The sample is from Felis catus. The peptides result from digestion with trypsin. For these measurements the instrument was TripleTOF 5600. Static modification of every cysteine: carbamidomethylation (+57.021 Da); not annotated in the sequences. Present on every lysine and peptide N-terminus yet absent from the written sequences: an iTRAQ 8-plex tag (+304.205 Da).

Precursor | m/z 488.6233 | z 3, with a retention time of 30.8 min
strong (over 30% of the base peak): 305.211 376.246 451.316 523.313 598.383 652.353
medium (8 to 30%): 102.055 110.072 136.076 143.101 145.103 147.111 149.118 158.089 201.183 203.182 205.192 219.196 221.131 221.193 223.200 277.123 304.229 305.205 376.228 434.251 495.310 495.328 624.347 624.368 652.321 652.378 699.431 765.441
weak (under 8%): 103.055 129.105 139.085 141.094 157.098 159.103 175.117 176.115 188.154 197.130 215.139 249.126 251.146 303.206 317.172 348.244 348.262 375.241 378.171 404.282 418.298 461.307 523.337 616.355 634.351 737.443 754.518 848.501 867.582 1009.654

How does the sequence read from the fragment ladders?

The precursor sits at m/z 488.6233 with charge 3+, so the neutral mass is 1462.848 Da.

Series: y; read from: C-terminus; start: water plus a proton (19.018):
y1 451.316: +432.298 = K(+304.21)
y2 598.383: +147.067 = F
y3 699.431: +101.048 = T
Subtract the last y ion from the whole peptide (MH+): 764.42 = an open gap

b series, read from the N-terminus, starting from a proton (1.007):
b1 376.246: +375.239 = A with the terminal +304.21
b2 523.313: +147.067 = F
b3 652.353: +129.040 = E
b4 765.441: +113.088 = L/I
From the end of the b ladder to the whole peptide (MH+, less water): 680.40 = an open gap

The spectrum matches AFELTFK, whose calculated mass is 1462.865 Da. The mass differences alone cannot distinguish L from I.

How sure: 0.98
Annotated peaks: 451.316 [y1], 376.246 [b1], 652.353 [b3], 523.313 [b2], 598.383 [y2], 305.211 [whole tag], 699.431 [y3], 624.368 [a3], 102.055 [imm. E], 765.441 [b4], 737.443 [a4], 215.139 [int. LT], 634.351 [b3-18]